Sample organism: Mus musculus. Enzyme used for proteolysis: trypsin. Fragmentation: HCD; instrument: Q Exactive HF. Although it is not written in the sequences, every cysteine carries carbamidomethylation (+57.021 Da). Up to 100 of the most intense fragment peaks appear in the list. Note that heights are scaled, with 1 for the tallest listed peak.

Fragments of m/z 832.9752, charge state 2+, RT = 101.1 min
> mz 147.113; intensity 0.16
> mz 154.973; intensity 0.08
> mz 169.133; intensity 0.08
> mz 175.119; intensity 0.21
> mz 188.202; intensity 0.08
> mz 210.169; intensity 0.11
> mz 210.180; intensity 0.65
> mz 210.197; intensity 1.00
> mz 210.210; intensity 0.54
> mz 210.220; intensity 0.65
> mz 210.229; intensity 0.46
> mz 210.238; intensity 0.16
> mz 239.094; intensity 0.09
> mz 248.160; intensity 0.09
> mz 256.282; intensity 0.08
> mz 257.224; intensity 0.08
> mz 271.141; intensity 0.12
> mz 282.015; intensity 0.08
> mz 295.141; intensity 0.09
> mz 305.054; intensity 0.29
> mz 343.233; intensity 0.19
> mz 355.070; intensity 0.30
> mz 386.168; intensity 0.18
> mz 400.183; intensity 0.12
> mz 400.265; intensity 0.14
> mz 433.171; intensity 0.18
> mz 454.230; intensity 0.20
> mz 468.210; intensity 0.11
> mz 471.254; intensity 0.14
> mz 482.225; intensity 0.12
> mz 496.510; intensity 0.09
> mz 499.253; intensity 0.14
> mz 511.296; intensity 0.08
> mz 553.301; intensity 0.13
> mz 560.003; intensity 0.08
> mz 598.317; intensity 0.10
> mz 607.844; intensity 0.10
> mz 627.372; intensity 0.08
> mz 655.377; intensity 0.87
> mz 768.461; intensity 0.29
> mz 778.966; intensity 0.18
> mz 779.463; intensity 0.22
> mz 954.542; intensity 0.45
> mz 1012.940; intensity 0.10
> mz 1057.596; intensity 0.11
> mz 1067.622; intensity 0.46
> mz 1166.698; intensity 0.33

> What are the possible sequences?
LDGNVVIWLPSQPVK (high, 99%)

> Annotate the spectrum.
{"y6": 655.377, "y9": 1067.622, "y8": 954.542, "y10": 1166.698, "y7": 768.461, "y3": 343.233, "internal-DGNV": 386.168, "y1": 147.113, "b5": 499.253, "a5": 471.254, "b4": 400.183, "b5-NH3": 482.225, "internal-GNV": 271.141, "b6": 598.317}

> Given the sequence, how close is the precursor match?
m/z calculated: 832.9721. Resulting error: +3.7 ppm.